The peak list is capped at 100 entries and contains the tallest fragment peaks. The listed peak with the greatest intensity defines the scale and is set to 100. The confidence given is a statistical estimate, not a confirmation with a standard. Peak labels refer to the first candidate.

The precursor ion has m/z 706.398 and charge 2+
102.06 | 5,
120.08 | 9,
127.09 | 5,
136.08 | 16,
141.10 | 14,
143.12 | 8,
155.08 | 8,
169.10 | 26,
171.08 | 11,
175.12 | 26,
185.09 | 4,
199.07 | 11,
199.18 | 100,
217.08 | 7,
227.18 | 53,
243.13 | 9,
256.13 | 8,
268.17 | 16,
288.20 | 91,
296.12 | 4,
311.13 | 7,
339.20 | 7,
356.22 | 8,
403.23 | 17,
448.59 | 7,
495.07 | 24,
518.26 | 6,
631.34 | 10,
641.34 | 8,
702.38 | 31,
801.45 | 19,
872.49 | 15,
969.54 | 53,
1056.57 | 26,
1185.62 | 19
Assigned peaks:
- y1 +R, 175.12
- y2 +I, 288.20
- y3 +D, 403.23
- y4 +D, 518.26
- y5 +L, 631.34
- y6 +A, 702.38
- y7 +V, 801.45
- y8 +A, 872.49
- y9 +P, 969.54
- y10 +S, 1056.57
- y11 +E, 1185.62
- b2 +LL, 227.18
- b3 +E, 356.22
- y12-NH3^2, 641.34
- a2, 199.18
- internal-PA-CO, 141.10
- internal-PA, 169.10
- internal-SP, 185.09
- internal-ES-H2O, 199.07
- internal-ES, 217.08
- internal-LE, 243.13
- internal-SPA, 256.13
- internal-PAV, 268.17
- internal-PAVA, 339.20
- immonium E, 102.06
Peptide: LLESPAVALDDIR, very high
Share of listed intensity explained: 86%
Protein match: Cartilage intermediate layer protein 2 (CILP2, F7CCP9)
Observed mass: 1410.781 Da
Order not shown by the fragments: none

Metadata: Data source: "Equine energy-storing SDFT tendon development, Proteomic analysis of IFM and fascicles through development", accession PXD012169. The sample originates from Equus caballus. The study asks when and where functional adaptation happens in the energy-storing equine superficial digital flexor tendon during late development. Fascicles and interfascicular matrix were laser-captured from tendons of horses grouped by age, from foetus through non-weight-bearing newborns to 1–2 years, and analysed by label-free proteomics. Sample conditions: material: superficial digital flexor tendon interfascicular matrix. Peptides were produced with trypsin as the protease. Note that the instrument was Q Exactive.